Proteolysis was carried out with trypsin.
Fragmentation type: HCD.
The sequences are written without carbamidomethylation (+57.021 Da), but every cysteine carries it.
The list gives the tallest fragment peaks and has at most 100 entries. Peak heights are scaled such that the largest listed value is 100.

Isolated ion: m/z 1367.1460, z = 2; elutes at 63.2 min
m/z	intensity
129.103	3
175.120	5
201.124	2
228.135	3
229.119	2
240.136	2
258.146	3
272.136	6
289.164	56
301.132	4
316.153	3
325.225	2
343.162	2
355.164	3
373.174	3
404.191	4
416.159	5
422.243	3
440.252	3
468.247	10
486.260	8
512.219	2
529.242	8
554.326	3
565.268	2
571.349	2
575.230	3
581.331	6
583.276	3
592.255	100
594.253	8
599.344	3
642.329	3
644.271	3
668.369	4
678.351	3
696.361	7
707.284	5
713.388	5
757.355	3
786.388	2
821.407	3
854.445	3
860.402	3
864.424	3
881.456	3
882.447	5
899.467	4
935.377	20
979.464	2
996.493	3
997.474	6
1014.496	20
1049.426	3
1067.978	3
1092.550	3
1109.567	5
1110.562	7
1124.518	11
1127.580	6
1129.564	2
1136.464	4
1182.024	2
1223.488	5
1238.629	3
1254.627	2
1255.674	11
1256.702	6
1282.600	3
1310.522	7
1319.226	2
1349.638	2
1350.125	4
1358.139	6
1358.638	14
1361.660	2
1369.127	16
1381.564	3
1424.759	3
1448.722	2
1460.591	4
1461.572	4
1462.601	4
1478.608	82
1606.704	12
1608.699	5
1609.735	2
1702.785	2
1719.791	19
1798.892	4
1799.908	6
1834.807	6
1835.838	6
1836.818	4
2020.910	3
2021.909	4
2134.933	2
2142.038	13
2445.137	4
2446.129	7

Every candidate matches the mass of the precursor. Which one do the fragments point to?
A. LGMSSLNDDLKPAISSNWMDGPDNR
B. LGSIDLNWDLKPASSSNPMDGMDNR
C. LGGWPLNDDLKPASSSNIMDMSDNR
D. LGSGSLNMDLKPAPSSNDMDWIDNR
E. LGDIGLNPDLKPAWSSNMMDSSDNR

The answer is B.

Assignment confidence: almost certain, 99%
Ion assignments:
592.255  y5
1478.608  y14
289.164  y2
935.377  y8
1014.496  b9
1719.791  y16
1358.638  prec-NH3²⁺
2142.038  b20
1606.704  y15
1255.674  b11
1124.518  y20²⁺
468.247  b5-H2O
486.260  b5
529.242  int. DLNW
2446.129  b23+i
1310.522  y12
1110.562  b10-NH3
696.361  b7-NH3
272.136  y2-NH3
1127.580  b10
1358.139  prec-H2O²⁺
581.331  b6-H2O
997.474  b9-NH3
1834.807  y17
1799.908  b17+i
175.120  y1
1223.488  y11
882.447  b8-NH3
416.159  int. NWD
1109.567  b10-H2O
707.284  y6
713.388  b7
899.467  b8
1461.572  y14-NH3
1136.464  y10
301.132  int. NW
1798.892  b17
404.191  y3
1460.591  y14-H2O
2021.909  y18+i
2445.137  b23
881.456  b8-H2O
599.344  b6
258.146  b3
575.230  y5-NH3
996.493  b9-H2O
1049.426  y9
373.174  int. GSID
316.153  int. SID
1067.978  y19²⁺
2020.910  y18
228.135  int. LN
860.402  y16²⁺
1381.564  y13
240.136  b3-H2O
343.162  int. DLN
1182.024  y21²⁺
2134.933  y19
571.349  a6
201.124  int. SI
229.119  int. ID